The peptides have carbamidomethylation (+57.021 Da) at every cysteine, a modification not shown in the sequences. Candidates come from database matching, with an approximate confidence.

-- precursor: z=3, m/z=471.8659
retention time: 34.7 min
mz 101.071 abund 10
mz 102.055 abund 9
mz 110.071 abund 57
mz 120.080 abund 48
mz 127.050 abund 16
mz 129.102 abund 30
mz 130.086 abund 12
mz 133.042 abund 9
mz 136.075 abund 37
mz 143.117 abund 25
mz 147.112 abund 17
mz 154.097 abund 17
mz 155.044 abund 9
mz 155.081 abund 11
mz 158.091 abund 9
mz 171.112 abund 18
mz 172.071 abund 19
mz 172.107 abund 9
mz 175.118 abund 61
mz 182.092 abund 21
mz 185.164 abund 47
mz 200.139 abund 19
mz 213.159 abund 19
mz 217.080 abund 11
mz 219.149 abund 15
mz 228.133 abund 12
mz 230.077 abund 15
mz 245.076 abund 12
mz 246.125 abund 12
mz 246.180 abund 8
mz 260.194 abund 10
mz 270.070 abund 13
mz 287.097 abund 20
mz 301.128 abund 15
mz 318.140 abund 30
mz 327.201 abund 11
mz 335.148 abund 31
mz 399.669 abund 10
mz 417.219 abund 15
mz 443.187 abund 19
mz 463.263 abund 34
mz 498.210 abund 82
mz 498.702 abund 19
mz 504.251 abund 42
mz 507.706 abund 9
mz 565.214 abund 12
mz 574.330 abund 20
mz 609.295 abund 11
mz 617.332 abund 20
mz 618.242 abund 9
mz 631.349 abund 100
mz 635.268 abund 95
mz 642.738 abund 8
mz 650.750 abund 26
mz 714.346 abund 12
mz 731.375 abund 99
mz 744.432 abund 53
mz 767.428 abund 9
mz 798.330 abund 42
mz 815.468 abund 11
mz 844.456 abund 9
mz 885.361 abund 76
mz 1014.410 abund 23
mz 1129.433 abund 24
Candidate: IGNDESYHYCR (prob. 0.99)
Molecular formula: C59H84N18O21S | Share of listed intensity explained: 50% | Backbone bonds with an ion: 10 of 10 | Source protein: 1,4-alpha-glucan branching enzyme (MEDL_23370, A0A8S3RKR2) | Location: 542-552 | Protein's organism: Mytilus edulis | Residues whose order the peaks leave open: none
Peak identities: 635.268 (y4); 498.210 (y3); 885.361 (y6); 175.118 (y1); 110.071 (imm H); 798.330 (y5); 136.075 (imm Y); 335.148 (y2); 318.140 (y4++); 650.750 (y10++); 143.117 (a2); 1129.433 (y8); 1014.410 (y7); 287.097 (GND internal); 498.702 (y7-H2O++); 172.071 (GN internal); 443.187 (y6++); 171.112 (b2); 230.077 (ND internal); 301.128 (YH internal); 245.076 (DE internal); 565.214 (y8++); 217.080 (ES internal); 399.669 (y5++); 133.042 (imm C(cam)); 102.055 (imm E); 507.706 (y7++); 618.242 (y4-NH3); 158.091 (y1-NH3)

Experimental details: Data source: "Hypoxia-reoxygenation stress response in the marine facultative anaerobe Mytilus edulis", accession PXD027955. Sample source (organism): Mytilus edulis. The sample: material: digestive gland mitochondria; extract: phosphoprotein enrichment; treatment: hypoxia-reoxygenation (10 min anoxia, 15 min reoxygenation). Proteins were subjected to digestion with trypsin. The mass spectrometer used for acquisition was Q Exactive.